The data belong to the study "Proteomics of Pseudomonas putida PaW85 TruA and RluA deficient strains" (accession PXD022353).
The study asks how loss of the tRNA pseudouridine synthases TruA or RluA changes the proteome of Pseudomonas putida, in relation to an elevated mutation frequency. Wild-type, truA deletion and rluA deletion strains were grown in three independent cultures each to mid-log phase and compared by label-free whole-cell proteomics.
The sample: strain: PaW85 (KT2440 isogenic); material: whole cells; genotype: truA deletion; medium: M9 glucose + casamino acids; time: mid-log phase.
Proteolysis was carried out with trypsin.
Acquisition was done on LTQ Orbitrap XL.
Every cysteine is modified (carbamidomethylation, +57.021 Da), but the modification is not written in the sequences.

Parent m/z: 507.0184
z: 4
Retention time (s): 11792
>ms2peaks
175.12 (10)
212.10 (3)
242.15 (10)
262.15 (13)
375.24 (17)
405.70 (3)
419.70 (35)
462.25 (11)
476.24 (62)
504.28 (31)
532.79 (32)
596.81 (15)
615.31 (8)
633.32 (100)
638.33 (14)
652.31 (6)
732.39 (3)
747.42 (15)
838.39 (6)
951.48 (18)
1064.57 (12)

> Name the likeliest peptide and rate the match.
TRHEQWLLQTVEELSR, probability 0.99

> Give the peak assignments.
175.12 (y1) | 262.15 (y2) | 375.24 (y3) | 504.28 (y4) | 633.32 (y5) | 732.39 (y6) | 652.31 (b5) | 838.39 (b6) | 419.70 (b6²⁺) | 951.48 (b7) | 476.24 (b7²⁺) | 1064.57 (b8) | 532.79 (b8²⁺) | 596.81 (b9²⁺) | 615.31 (y5-H2O) | 638.33 (b10-H2O²⁺) | 242.15 (LQ internal)